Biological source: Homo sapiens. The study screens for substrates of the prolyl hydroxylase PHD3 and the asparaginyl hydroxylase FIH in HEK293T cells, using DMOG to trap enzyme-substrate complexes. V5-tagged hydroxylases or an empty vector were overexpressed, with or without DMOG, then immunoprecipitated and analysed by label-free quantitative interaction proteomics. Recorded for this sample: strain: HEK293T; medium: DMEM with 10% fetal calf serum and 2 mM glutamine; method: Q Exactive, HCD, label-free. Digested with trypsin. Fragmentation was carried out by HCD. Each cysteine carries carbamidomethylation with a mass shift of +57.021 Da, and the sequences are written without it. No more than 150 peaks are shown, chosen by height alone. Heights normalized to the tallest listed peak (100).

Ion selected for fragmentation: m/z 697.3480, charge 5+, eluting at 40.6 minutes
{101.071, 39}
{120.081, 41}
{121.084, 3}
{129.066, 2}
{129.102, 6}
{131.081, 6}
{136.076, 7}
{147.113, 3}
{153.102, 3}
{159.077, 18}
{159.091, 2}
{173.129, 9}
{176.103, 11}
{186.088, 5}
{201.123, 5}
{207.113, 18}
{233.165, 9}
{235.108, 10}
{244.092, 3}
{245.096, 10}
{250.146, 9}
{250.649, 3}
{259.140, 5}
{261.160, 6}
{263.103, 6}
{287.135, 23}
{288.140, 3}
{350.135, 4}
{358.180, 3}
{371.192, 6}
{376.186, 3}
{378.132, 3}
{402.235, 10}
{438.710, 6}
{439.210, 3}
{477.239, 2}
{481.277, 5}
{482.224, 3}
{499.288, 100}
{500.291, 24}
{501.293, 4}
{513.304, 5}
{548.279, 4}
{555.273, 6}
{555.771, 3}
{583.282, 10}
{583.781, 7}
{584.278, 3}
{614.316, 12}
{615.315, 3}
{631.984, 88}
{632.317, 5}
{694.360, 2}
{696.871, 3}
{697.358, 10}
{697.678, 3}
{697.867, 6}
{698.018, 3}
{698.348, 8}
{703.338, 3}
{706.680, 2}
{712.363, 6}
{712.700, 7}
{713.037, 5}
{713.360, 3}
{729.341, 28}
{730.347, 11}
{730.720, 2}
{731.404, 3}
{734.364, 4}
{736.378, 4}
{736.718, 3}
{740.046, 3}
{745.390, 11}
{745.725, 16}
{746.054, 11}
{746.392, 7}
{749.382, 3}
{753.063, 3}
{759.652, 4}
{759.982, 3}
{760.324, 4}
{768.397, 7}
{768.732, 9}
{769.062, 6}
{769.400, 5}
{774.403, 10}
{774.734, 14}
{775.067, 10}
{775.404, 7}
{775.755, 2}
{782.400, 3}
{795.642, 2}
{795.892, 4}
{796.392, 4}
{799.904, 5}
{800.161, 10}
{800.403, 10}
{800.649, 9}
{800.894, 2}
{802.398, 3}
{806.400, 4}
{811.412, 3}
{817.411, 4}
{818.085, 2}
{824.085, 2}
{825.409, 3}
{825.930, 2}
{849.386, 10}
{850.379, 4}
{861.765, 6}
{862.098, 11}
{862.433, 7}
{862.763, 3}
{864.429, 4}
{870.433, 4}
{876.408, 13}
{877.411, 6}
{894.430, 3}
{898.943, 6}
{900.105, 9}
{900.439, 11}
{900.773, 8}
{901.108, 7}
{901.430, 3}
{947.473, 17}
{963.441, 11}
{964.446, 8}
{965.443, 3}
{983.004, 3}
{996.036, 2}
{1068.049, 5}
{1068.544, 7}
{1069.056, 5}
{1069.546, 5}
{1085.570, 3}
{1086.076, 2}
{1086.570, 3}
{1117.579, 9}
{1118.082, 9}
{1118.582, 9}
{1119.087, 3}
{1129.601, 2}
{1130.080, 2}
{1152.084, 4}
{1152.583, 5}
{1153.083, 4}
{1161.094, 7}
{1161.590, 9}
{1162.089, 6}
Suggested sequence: TGQPM[+15.9949]INLYTDRETGKLKGEATVSFDDPPSAK
Est. probability: 90%
Modifications: oxidation on M5
Formula: C150H240N40O53S
Theoretical neutral mass: 3481.7035 Da
Precursor mass error: +0.0 ppm
Matched intensity: 37%
Protein match: RNA-binding protein FUS (FUS, P35637)
Protein positions: 317-348
Order not shown by the fragments: T1-G2, P4-V23, P29-A31
Fragment annotation: 101.071 = imm. Q; 120.081 = imm. F; 121.084 = imm. F M+1; 129.102 = y(1)-H2O; 131.081 = a(2); 136.076 = imm. Y; 147.113 = y(1); 159.077 = b(2); 201.123 = y(2)-NH3; 250.146 = y(5)²⁺; 250.649 = y(5)²⁺ M+1; 259.140 = a(3); 287.135 = b(3); 288.140 = b(3) M+1; 350.135 = internal SFD; 358.180 = internal PM[+15.9949]I; 378.132 = internal FDD; 402.235 = y(4); 438.710 = y(8)²⁺; 439.210 = y(8)²⁺ M+1; 481.277 = y(5)-H2O; 482.224 = y(9)²⁺; 499.288 = y(5); 500.291 = y(5) M+1; 501.293 = y(5) M+2; 614.316 = y(6); 615.315 = y(6) M+1; 729.341 = y(7); 730.347 = y(7) M+1; 876.408 = y(8); 877.411 = y(8) M+1; 963.441 = y(9); 964.446 = y(9) M+1; 965.443 = y(9) M+2